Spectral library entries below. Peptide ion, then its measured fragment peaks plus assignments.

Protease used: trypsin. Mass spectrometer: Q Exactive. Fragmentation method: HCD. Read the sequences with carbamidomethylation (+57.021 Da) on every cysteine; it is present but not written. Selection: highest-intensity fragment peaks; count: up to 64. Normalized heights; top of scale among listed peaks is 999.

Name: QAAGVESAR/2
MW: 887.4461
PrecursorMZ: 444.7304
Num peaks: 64
63.33 36
63.34 333
70.07 224
72.08 249 Imm-V
74.06 89
84.05 112 Imm-E-H2O
84.08 131
86.10 406
96.77 38
96.78 93
101.07 151 a1
112.09 43 Imm-R-NH3
120.08 122
129.10 446 int(GV-CO)
130.09 87
136.08 33
141.10 44
147.11 185
154.10 230
155.08 173
157.10 99 int(GV)
158.09 120 y1-NH3
169.13 45
172.11 215 a2
175.12 999 y1
182.09 274 b2-H2O
183.08 87 b2-NH3
197.13 122
199.18 34
200.10 175 b2
200.14 95
204.13 45
218.15 353
226.12 47
227.17 90
230.11 79
244.17 46
246.16 83 y2
249.12 34
253.13 32 b3-H2O
254.11 168 b3-NH3
270.14 31
270.18 89
271.14 31 b3
271.18 481
272.16 327
288.20 75
297.15 30
298.21 35
311.13 184 b4-NH3
329.19 32
333.19 309 y3
382.21 102
391.73 71
409.25 39
426.28 32
427.27 277
435.72 849 parent-H2O^2
462.23 524 y4
561.30 143 y5
583.31 35
618.32 346 y6
689.35 469 y7
760.40 40 y8
Confidence in the match: confident

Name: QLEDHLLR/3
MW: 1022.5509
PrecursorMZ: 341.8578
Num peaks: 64
72.08 395
74.06 114
84.04 337 Imm-E-H2O
84.08 115
86.10 999 Imm-L/I
88.04 110 Imm-D
101.07 153 a1
102.06 114 Imm-E
107.05 74
110.07 302 Imm-H
112.09 90 Imm-R-NH3
115.09 65
120.08 285
129.07 78
129.10 119
136.08 161
141.07 53
141.10 58
143.12 79
155.08 78
158.09 77 y1-NH3
159.11 220
169.10 70
175.09 73
175.12 462 y1
183.11 53
187.11 84
197.13 338
199.18 66
200.10 84
201.12 306
215.14 61
226.12 77
228.13 88
229.12 145
235.11 144
269.68 191 y4^2
270.11 64
271.14 163
288.20 364 y2
289.14 120
297.15 65
302.66 52
303.14 51 b5-H2O^2
327.19 111 y5^2
329.85 54
331.17 239
335.85 197 parent-H2O^3
338.18 57
352.20 52
361.70 162
364.12 57
371.20 60
372.21 79
373.70 48
380.71 230
382.71 356 y6-H2O^2
391.71 94 y6^2
401.29 224 y3
436.27 50
454.28 65
467.26 143
468.21 60 b4-H2O
625.34 74
Confidence in the match: confident

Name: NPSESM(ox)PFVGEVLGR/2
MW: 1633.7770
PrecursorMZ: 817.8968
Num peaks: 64
120.08 315 Imm-F
129.10 249
136.08 221
143.12 190
147.11 132
169.10 115
171.11 171
175.12 286 y1
195.08 99 b2-NH3
199.18 144
201.12 104
204.13 280
212.10 250 b2
223.11 170
227.18 154
228.13 91
229.16 152
232.14 110 y2
251.10 289
254.15 89
288.20 194
317.22 160
330.13 155
350.17 225
373.14 120
410.17 112 b4-H2O
443.21 116
500.29 217
504.25 160
540.79 103
603.32 110
630.36 341 y6
640.37 132
644.24 109 b6-H2O
703.34 316 y13-H2O^2
729.43 101 y7
760.88 237 y14^2
764.91 141
765.86 132
785.90 199 parent-CH4SO^2
808.91 106
809.40 108
859.42 259
886.50 241
896.49 180
972.51 99
973.55 999 y9
996.56 89
997.55 166
1014.56 161
1015.46 158
1080.57 937
1113.63 111
1116.51 114
1120.58 122 y10
1143.61 168 y11-CH4SO
1151.60 109
1207.62 217 y11
1214.68 97
1272.65 92 y12-CH4SO
1279.71 171
1280.69 123
1289.67 91
1336.66 120 y12
Confidence in the match: confident